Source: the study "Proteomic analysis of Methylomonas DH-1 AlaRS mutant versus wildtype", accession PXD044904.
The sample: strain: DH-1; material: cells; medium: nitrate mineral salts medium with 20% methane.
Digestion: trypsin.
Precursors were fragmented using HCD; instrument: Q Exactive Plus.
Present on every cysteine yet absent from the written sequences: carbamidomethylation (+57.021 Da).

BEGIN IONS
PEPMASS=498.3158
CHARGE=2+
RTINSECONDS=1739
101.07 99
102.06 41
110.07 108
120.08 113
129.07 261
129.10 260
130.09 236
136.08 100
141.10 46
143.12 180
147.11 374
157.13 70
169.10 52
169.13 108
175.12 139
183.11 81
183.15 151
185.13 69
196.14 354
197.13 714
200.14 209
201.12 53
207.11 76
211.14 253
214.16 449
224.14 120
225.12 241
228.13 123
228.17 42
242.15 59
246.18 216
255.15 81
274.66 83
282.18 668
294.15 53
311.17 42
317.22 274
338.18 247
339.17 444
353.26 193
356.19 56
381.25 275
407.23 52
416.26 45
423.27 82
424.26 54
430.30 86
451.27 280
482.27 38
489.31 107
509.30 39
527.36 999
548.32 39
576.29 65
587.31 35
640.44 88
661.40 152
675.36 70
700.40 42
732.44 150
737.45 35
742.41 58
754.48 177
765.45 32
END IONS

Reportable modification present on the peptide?
No modifications to list.

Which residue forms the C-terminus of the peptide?
Lysine, written K.

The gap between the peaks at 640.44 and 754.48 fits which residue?
Delta = 114.04; match: asparagine (N) (residue mass 114.04).

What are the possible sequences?
QINIPLAVK
How sure: 0.99
Other contenders: none

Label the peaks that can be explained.
101.07 → a1
129.10 → y1-H2O
130.09 → y1-NH3
147.11 → y1
157.13 → internal LA-CO
183.15 → internal IP-CO
185.13 → internal LA
200.14 → internal IN-CO
211.14 → internal IP
214.16 → a2
224.14 → b2-H2O
225.12 → b2-NH3
228.13 → internal IN
228.17 → y2-H2O
242.15 → b2
246.18 → y2
282.18 → internal PLA
317.22 → y3
338.18 → b3-H2O
339.17 → b3-NH3
356.19 → b3
381.25 → internal PLAV
430.30 → y4
451.27 → b4-H2O
489.31 → precursor-H2O^2
527.36 → y5
548.32 → b5-H2O
640.44 → y6
661.40 → b6-H2O
732.44 → b7-H2O
737.45 → y7-NH3
754.48 → y7

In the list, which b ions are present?
b2 and b3.

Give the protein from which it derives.
Dihydroorotate dehydrogenase (A1356_15070, A0A291IM72, Methylomonas koyamae), residues 164 to 172.